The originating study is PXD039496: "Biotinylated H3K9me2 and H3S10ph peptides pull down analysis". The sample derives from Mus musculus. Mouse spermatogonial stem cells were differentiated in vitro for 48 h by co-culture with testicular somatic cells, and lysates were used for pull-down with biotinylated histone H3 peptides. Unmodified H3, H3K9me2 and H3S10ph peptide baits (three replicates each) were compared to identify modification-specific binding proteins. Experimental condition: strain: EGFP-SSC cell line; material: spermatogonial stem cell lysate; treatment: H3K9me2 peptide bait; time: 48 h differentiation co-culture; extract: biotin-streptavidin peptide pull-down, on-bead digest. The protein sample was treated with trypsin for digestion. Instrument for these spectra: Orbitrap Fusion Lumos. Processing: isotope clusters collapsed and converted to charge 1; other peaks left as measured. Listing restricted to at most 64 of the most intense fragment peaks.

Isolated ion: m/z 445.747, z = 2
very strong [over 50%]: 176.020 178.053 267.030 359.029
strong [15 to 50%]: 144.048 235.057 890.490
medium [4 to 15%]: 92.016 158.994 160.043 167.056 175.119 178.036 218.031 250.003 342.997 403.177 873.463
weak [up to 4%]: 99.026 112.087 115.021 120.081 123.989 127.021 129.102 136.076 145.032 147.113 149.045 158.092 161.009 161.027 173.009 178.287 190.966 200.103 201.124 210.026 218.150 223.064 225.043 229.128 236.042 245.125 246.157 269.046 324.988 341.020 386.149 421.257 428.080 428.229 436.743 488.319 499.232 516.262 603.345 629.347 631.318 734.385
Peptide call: RMDLLSR [0.90]
Explained intensity: 11% | Backbone bonds with an ion: 6 of 6 | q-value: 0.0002 | Source protein: MCG1035416 (mCG_1035416, A0ABJ3HKR0) | Residues: 102-108 | Protein's organism: Mus musculus
Annotation:
- 112.087: immonium R-NH3
- 158.092: y(1)-NH3
- 175.119: y(1)
- 245.125: y(2)-NH3
- 386.149: b(3)-NH3
- 403.177: b(3)
- 436.743: parent-H2O^2
- 488.319: y(4)
- 499.232: b(4)-NH3
- 516.262: b(4)
- 603.345: y(5)
- 629.347: b(5)
- 734.385: y(6)
- 890.490: parent